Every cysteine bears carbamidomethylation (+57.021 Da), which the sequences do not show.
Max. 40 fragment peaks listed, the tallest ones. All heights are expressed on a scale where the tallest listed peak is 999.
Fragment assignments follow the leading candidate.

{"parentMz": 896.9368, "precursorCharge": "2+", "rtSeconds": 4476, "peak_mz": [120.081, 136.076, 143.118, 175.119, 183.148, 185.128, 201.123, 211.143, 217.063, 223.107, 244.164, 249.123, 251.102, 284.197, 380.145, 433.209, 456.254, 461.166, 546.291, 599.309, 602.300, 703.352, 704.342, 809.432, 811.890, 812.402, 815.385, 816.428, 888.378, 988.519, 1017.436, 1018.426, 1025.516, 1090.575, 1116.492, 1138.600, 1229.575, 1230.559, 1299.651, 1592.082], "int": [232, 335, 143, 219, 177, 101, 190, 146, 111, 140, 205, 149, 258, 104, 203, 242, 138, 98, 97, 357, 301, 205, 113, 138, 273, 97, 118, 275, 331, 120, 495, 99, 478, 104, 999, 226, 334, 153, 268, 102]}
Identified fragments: 175.119 y1 | 888.378 y7 | 1017.436 y8 | 1116.492 y9 | 1229.575 y10 | 201.123 b2 | 433.209 b4-18 | 546.291 b5-18 | 380.145 internal-ESY | 136.076 immonium Y
Match: LSYSLIVESYGNYER [very likely, 90%]
Mods: none | Molecular formula: C81H121N19O27 | Theoretical neutral mass: 1791.8679 Da | Precursor error: -5.0 ppm | Backbone bonds with an ion: 6 of 14 | Taxon: Drosophila melanogaster

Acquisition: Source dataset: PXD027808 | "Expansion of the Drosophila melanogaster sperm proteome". Material from Drosophila melanogaster was analysed. Sample conditions: strain: w1118; material: sperm from seminal vesicles; time: 7 days old; medium: cornmeal medium. The proteins were cleaved with trypsin. Data acquired on Q Exactive.